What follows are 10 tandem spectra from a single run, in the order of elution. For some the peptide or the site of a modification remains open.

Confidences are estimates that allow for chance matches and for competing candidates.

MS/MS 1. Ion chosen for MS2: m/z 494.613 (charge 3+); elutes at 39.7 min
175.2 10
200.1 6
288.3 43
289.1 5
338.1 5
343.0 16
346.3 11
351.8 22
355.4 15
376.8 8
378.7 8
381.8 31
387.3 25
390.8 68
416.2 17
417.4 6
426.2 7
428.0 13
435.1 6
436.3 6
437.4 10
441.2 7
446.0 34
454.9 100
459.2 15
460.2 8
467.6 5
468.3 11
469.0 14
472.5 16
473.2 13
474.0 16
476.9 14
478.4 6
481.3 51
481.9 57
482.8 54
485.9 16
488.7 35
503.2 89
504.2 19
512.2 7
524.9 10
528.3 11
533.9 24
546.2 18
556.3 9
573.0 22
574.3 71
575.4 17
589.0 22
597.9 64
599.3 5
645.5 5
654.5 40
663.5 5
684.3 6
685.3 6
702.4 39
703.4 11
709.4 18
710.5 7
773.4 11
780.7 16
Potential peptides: {"K[+229.1629]TSYAQASQLR": "85%", "[+229.1629]-KTSYAQASQLR": "10%"}
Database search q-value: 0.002
Source protein: Small ribosomal subunit protein eS1 (PAPYR_7899, A0ABQ9YMN6)
Protein positions: 153-163
Measured neutral mass: 1480.817 Da
Ion assignments under the best match: y1 175.2 | y3 416.2 | y4 503.2 | y5 574.3 | y6 702.4 | y6++ 351.8 | y7 773.4 | y7++ 387.3 | y8++ 469.0 | y9++ 512.2 | b3 546.2 | b4 709.4 | b4++ 355.4 | b5++ 390.8 | b6++ 454.9 | b8++ 533.9 | b9++ 597.9 | b10++ 654.5 | y6-H2O 684.3 | y6-NH3 685.3 | b2-H2O 441.2 | b3-H2O 528.3 | b5-H2O++ 381.8 | b7-H2O++ 481.3 | b8-H2O++ 524.9 | b9-H2O++ 589.0 | b10-H2O++ 645.5 | prec-H2O+++ 488.7 | y3 isotope 417.4 | y4 isotope 504.2 | y5 isotope 575.4 | y6 isotope 703.4 | b4 isotope 710.5

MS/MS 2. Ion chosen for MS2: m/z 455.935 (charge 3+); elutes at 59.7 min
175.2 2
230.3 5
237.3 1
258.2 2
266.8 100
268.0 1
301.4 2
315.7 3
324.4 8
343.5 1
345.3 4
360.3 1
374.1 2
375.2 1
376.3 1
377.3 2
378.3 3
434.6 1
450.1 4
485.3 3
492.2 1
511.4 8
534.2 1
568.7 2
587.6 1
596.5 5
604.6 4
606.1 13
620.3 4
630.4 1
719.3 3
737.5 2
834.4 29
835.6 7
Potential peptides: {"[+229.1629]-DFQVN[+0.9840]K[+229.1629]R": "99%"}
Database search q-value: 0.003
Source protein: 40S ribosomal protein S17-B (PAPYR_7054, A0ABQ8UDV4)
Protein positions: 229-235
Measured neutral mass: 1364.783 Da
Ion assignments: y1 175.2 | y2++ 266.8 | y3++ 324.4 | y6++ 511.4 | b1 345.3 | b3 620.3 | b4 719.3 | b5 834.4 | b6++ 596.5 | prec-H2O+++ 450.1 | b5 isotope 835.6

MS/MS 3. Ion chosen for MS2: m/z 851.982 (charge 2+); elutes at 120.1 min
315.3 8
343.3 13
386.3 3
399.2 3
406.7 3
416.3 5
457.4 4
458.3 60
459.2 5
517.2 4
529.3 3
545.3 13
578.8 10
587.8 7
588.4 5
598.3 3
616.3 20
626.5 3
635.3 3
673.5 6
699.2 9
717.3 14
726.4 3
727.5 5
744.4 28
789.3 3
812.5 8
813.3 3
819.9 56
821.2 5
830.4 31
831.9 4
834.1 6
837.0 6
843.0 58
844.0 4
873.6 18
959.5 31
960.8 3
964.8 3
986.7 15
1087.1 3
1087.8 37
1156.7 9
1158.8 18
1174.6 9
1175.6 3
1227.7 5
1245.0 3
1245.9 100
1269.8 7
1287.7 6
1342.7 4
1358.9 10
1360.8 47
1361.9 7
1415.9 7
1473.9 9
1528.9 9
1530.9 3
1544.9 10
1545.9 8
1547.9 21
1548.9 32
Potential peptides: {"[+229.1629]-IDSATLQ[+0.9840]QSIAGIR": "99%"}
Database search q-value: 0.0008
Source protein: 60S ribosomal protein L10a (PAPYR_5675, A0ABQ8UKK6)
Protein positions: 4-17
Measured neutral mass: 1701.949 Da
Ion assignments: y4 416.3 | y5 529.3 | y7 744.4 | y8 873.6 | y9 986.7 | y10 1087.8 | y11 1158.8 | y12 1245.9 | y13 1360.8 | b1 343.3 | b2 458.3 | b3 545.3 | b5 717.3 | b6 830.4 | b7 959.5 | b9 1174.6 | b10 1287.7 | b11 1358.9 | b12 1415.9 | b13 1528.9 | y4-NH3 399.2 | y7-H2O 726.4 | y7-NH3 727.5 | y12-H2O 1227.7 | y13-H2O 1342.7 | b5-H2O 699.2 | b6-H2O 812.5 | b9-H2O 1156.7 | b10-H2O 1269.8 | a1 315.3 | a3 517.2 | a4 588.4 | b4 or y6 616.3 | prec-H2O++ 843.0 | b2 isotope 459.2 | b6-H2O isotope 813.3 | b9 isotope 1175.6 | y13 isotope 1361.9

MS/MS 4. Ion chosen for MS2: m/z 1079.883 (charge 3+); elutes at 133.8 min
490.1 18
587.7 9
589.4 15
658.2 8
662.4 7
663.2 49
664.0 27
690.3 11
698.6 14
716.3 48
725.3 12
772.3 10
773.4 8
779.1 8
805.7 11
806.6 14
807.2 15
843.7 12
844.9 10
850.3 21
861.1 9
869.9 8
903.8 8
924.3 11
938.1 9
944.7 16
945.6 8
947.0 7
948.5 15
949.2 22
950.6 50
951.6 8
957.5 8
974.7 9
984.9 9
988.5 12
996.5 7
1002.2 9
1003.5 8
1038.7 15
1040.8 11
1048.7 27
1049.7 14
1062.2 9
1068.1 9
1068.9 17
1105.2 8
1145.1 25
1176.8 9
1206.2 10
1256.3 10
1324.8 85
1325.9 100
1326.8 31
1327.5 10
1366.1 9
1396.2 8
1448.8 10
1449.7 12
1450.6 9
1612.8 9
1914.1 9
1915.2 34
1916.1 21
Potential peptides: {"[+229.1629]-MIIANATGC[+57.0215]SSIYSGSAPW[+3.9949]SPYTVNK[+229.1629]": "85%"}
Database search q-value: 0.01
Measured neutral mass: 3236.627 Da
Ion assignments: y2 490.1 | y3 589.4 | y4 690.3 | y6 950.6 | y9 1324.8 | y9++ 663.2 | y10++ 698.6 | b5 772.3 | b6 843.7 | b7 944.7 | b12 1448.8 | b13++ 806.6 | b14++ 850.3 | b17 1914.1 | b17++ 957.5 | b17-H2O++ 948.5 | b7 isotope 945.6 | y6 isotope 951.6

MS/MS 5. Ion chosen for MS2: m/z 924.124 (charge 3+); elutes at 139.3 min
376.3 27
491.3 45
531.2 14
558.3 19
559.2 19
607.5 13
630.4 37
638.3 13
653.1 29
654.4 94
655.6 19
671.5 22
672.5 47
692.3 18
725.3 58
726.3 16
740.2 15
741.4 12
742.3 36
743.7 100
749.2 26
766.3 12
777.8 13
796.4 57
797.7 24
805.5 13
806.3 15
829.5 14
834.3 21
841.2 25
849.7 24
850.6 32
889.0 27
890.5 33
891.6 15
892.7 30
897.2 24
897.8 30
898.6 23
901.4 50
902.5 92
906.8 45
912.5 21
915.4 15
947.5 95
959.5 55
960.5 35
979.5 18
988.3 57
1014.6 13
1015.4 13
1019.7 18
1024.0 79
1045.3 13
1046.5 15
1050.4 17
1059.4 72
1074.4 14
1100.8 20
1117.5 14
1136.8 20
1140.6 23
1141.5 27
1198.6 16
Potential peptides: {"[+229.1629]-N[+0.9840]SVVLFDDM[+15.9949]QTDSLYAAYDK[+229.1629]": "95%"}
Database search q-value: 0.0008
Source protein: Class I SAM-dependent methyltransferase (PAPYR_8574, A0ABQ8UD19)
Protein positions: 240-259
Measured neutral mass: 2769.350 Da
Ion assignments: y1 376.3 | y2 491.3 | y3 654.4 | y4 725.3 | y5 796.4 | y6 959.5 | b3 531.2 | b4 630.4 | b6 890.5 | b11++ 749.2 | b12++ 806.3 | b14++ 906.8 | b15++ 988.3 | b17++ 1059.4 | b18++ 1140.6 | y15++ or b16-H2O++ 1014.6 | y4 isotope 726.3 | b6 isotope 891.6 | y6 isotope 960.5

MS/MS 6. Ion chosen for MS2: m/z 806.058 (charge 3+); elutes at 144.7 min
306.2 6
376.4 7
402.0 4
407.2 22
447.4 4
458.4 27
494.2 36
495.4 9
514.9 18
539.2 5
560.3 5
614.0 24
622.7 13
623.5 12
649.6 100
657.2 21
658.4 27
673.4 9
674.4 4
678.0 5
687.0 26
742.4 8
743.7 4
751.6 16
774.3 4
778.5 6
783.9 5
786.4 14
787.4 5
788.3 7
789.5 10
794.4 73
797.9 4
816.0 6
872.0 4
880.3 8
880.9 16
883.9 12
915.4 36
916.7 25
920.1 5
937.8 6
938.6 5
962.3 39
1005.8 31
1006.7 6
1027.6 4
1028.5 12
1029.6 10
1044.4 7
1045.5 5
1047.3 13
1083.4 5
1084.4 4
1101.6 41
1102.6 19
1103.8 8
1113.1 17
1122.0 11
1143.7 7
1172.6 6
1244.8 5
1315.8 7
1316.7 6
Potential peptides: {"[+229.1629]-AC[+57.0215]VLEILDTAGQ[+0.9840]EEYSTMR": "90%"}
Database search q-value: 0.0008
Source protein: Ras-related protein Rap-1 (PAPYR_7758, A0ABQ8UHZ1)
Protein positions: 49-67
Measured neutral mass: 2415.152 Da
Ion assignments: y2 306.2 | y3 407.2 | y4 494.2 | y5 657.2 | y6 786.4 | y7 915.4 | y8 1044.4 | y9 1101.6 | y10 1172.6 | b3 560.3 | b4 673.4 | b7 1028.5 | b7++ 514.9 | b8 1143.7 | b9++ 622.7 | b10 1315.8 | b10++ 658.4 | b11++ 687.0 | b13++ 816.0 | b14++ 880.3 | b15++ 962.3 | b16++ 1005.8 | y9-H2O 1083.4 | b9-H2O++ 614.0 | b10-H2O++ 649.6 | b11-H2O++ 678.0 | b17-H2O++ 1047.3 | y7++ or b6++ 458.4 | b12++ or y13++ 751.6 | y4 isotope 495.4 | b4 isotope 674.4 | y6 isotope 787.4 | b7 isotope 1029.6 | y8 isotope 1045.5 | y9 isotope 1102.6 | b10 isotope 1316.7

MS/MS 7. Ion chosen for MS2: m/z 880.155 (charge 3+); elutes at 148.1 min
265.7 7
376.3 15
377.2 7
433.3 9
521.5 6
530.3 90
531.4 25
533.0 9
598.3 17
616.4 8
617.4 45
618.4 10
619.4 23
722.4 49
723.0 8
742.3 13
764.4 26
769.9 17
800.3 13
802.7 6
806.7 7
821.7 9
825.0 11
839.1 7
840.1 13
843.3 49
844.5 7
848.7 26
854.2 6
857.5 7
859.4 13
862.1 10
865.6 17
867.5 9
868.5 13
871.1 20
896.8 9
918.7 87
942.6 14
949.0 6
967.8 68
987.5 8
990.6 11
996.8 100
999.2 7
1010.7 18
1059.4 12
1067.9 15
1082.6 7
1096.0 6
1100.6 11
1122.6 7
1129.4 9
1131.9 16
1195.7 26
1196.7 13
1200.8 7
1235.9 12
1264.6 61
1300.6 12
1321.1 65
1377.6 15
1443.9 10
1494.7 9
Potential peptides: {"[+229.1629]-LHDFPGWLPN[+0.9840]MASPLLATAK[+229.1629]": "95%"}
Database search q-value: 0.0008
Source protein: Aminoacyl-histidine dipeptidase (PAPYR_4967, A0ABQ8UIW2)
Protein positions: 407-426
Measured neutral mass: 2637.443 Da
Ion assignments: y1 376.3 | y4 619.4 | y7 942.6 | y9 1100.6 | y10++ 616.4 | y12 1443.9 | y12++ 722.4 | y16++ 949.0 | b4 742.3 | b7 1082.6 | b8 1195.7 | b8++ 598.3 | b11++ 769.9 | b16++ 1010.7 | b13-H2O++ 840.1 | a6 868.5 | b8 isotope 1196.7

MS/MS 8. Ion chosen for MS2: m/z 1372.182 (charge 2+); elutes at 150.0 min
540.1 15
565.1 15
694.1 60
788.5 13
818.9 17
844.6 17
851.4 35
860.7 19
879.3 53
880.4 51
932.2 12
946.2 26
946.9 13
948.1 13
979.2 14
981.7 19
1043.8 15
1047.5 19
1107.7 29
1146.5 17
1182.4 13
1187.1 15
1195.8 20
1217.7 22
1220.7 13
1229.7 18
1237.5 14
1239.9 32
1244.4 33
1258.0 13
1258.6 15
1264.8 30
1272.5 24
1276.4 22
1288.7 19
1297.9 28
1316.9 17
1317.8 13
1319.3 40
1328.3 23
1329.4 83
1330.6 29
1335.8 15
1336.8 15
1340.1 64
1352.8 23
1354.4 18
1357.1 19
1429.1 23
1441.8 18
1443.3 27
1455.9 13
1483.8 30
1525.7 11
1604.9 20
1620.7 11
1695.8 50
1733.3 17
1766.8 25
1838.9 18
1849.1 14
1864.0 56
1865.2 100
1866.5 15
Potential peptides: {"[+229.1629]-YGDQWPAPVLNYMVANEQYVR with an M+1 precursor": "35%", "[+229.1629]-YGDQ[+0.9840]WPAPVLNYMVANEQYVR": "5%"}
Measured neutral mass: 2742.349 Da (M+1 peak)
Ion assignments under the best match: y10 1272.5 | y14 1695.8 | y15 1766.8 | y16 1864.0 | b7 1047.5 | a5 851.4 | y4 or b3 565.1 | y5 or y11++ 694.1 | y7 or b5 879.3

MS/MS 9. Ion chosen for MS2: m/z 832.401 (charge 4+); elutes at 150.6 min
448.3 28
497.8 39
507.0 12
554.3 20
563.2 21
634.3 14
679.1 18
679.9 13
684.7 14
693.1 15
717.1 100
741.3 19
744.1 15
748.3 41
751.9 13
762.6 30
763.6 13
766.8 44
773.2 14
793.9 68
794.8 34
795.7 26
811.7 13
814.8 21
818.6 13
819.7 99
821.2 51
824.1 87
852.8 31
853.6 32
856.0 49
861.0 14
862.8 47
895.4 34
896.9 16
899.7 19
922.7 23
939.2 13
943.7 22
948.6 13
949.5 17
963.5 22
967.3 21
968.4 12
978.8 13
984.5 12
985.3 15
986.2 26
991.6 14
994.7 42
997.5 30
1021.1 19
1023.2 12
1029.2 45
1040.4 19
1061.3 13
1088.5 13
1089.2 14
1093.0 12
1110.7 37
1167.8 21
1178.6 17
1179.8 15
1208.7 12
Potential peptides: {"[+229.1629]-YNIQFVLYSGATPNPTDTEADQAVAAFR with a calcium ion in place of two protons (+37.947 Da); the site is not settled": "40%"}
Measured neutral mass: 3325.575 Da
Ion assignments: y5 563.2 | y6 634.3 | y7 762.6 | y9 986.2 | y19++ 985.3 | y20++ 1029.2 | y21++ 1110.7 | b2 507.0 | b4 748.3 | b5 895.4 | b14++ 899.7 | y7 isotope 763.6

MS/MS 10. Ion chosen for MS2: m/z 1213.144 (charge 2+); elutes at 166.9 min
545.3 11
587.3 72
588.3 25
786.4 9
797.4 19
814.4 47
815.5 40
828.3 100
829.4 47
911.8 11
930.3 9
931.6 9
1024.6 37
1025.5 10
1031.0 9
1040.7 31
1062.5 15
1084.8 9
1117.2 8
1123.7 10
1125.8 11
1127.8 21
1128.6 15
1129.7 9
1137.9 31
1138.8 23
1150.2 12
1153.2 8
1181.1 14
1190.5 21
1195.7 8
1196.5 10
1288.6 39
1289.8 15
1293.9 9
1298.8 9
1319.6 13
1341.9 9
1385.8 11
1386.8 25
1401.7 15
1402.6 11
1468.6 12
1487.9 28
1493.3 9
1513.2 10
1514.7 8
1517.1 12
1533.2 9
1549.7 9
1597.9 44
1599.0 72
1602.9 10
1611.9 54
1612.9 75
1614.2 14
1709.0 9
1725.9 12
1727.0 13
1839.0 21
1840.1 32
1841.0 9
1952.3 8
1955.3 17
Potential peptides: unidentified
Measured neutral mass: 2424.273 Da

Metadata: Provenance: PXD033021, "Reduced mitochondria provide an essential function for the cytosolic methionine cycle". organism=Paratrimastix pyriformis. Conditions of this sample: material: cells; tmt channels: differential centrifugation subcellular fractions (LOPIT). Protein cleavage by trypsin. Tandem mass spectra were obtained on Orbitrap Fusion by means of CID fragmentation. Fragment masses are of low resolution, good to about 0.5 m/z.